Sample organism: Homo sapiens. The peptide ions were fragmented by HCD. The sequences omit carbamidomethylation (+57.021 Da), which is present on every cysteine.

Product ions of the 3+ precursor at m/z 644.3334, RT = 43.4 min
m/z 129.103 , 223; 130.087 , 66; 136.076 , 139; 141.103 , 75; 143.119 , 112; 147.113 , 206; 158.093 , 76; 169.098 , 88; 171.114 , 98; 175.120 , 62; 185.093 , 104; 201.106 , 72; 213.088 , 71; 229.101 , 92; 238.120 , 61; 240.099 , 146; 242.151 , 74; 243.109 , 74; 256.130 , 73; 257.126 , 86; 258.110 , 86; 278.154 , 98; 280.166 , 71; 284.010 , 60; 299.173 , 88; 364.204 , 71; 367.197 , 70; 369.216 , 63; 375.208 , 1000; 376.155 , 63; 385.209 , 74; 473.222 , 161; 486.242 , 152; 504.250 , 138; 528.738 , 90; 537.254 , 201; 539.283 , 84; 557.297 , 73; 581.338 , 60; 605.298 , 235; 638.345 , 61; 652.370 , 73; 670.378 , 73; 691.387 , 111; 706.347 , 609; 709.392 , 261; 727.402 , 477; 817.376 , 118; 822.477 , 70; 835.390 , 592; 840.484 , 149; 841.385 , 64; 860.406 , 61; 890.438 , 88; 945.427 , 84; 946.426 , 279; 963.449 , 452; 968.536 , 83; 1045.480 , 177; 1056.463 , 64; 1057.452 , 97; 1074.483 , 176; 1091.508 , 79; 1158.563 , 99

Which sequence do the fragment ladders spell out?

Charge 3+ and m/z 644.3334 put the neutral mass of the precursor at 1929.978 Da.

y series, read from the C-terminus, starting from water plus a proton (19.018):
y1 147.113: +128.095 = K
y2 278.154: +131.041 = M
y3 375.208: +97.054 = P
y4 504.250: +129.042 = E
y5 605.298: +101.048 = T
y6 706.347: +101.049 = T
y7 835.390: +129.043 = E
y8 963.449: +128.059 = Q
y9 1091.508: +128.059 = Q
Interval from the last y ion to the full peptide (MH+): 839.48 = an unassigned stretch

b ions, from the N-terminus, starting at a proton (1.007):
b2 169.098: +168.091 = a gap, perhaps A + P
b3 256.130: +87.032 = S
b4 369.216: +113.086 = L/I
b6 557.297: +188.081 = a gap, perhaps G + M, or S + T
b7 670.378: +113.081 = L/I
b8 727.402: +57.024 = G
b9 840.484: +113.082 = L/I
b10 968.536: +128.052 = Q

That gives {168.091}SL{188.081}LGLQQETTEPMK; these steps do not settle the rest. I and L are not distinguished.

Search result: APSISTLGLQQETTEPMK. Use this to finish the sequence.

AP accounts for the 168.091 gap (calc. 168.090).
ST accounts for the 188.081 gap (calc. 188.080).
Peptide mass: 1929.972 Da (calculated).

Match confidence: 99%
Labelled peaks: {"147.113": "y1", "278.154": "y2", "375.208": "y3", "504.250": "y4", "605.298": "y5", "706.347": "y6", "835.390": "y7", "963.449": "y8", "1091.508": "y9", "169.098": "b2", "256.130": "b3", "369.216": "b4", "557.297": "b6", "670.378": "b7", "727.402": "b8", "840.484": "b9", "968.536": "b10", "129.103": "y1-H2O", "130.087": "y1-NH3", "486.242": "y4-H2O", "817.376": "y7-H2O", "946.426": "y8-NH3", "473.222": "y8-H2O^2", "1074.483": "y9-NH3", "537.254": "y9-H2O^2", "238.120": "b3-H2O", "539.283": "b6-H2O", "652.370": "b7-H2O", "709.392": "b8-H2O", "822.477": "b9-H2O", "141.103": "a2", "143.119": "internal LG-CO", "171.114": "internal LG", "185.093": "internal PS", "201.106": "internal PM-CO", "229.101": "internal PM", "240.099": "internal QE-H2O", "242.151": "internal LQ", "257.126": "internal QQ", "258.110": "internal QE", "299.173": "internal GLQ", "385.209": "internal PSIS"}